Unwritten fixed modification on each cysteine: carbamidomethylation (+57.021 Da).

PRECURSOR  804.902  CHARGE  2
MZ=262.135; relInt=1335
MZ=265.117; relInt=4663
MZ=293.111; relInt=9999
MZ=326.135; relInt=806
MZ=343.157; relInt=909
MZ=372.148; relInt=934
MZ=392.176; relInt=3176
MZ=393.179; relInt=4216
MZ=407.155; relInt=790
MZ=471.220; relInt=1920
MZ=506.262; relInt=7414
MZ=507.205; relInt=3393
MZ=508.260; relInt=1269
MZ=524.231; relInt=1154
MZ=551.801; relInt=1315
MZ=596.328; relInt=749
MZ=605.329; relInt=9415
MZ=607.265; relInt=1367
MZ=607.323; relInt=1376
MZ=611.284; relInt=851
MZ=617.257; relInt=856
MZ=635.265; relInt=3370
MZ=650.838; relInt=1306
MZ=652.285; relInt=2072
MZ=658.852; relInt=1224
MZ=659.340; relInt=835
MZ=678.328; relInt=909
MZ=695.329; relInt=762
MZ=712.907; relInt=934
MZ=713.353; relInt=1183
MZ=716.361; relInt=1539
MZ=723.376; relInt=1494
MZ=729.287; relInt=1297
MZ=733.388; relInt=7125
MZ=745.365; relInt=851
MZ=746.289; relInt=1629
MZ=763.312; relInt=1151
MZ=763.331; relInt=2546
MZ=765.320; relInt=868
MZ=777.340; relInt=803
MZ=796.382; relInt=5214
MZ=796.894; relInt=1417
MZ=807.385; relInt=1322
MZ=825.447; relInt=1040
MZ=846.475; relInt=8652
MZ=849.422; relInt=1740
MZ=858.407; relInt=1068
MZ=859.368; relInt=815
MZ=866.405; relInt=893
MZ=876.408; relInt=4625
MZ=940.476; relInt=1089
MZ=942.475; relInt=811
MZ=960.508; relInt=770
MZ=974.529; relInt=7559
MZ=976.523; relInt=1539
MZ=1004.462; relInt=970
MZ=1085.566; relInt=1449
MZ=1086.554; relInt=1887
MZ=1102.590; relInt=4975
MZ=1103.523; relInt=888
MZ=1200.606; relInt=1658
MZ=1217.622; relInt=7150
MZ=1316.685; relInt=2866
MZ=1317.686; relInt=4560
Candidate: YEVDQQIQVLMDK
Probability: 0.99
Alternative assignments: nothing close
Formula: C70H113N17O24S
Monoisotopic mass: 1607.7865 Da
Share of listed intensity explained: 78%
Bond coverage: 11 of 12
Observed mass: 1607.789 Da
Fragment assignments:
- y2, 262.135
- y3, 393.179
- y4, 506.262
- y5, 605.329
- y6, 733.388
- y7, 846.475
- y8, 974.529
- y9, 1102.590
- y9++, 551.801
- y10, 1217.622
- y11, 1316.685
- y11++, 658.852
- y12++, 723.376
- b2, 293.111
- b3, 392.176
- b4, 507.205
- b5, 635.265
- b6, 763.331
- b7, 876.408
- b8, 1004.462
- b9, 1103.523
- y6-NH3, 716.361
- y9-NH3, 1085.566
- y10-NH3, 1200.606
- b5-H2O, 617.257
- b6-NH3, 746.289
- b7-H2O, 858.407
- b7-NH3, 859.368
- a2, 265.117
- p-NH3++, 796.382
- internal VDQ, 343.157
- internal DQQ, 372.148
- internal VDQQ, 471.220
- y11 13C, 1317.686

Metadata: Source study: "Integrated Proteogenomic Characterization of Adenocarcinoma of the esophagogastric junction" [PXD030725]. The analysed material came from Homo sapiens. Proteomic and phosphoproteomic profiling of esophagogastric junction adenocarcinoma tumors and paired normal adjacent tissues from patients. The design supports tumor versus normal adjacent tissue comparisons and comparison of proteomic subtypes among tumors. Recorded for this sample: material: esophagogastric junction tissue. The digestion used trypsin. Analysis was carried out on autoflex.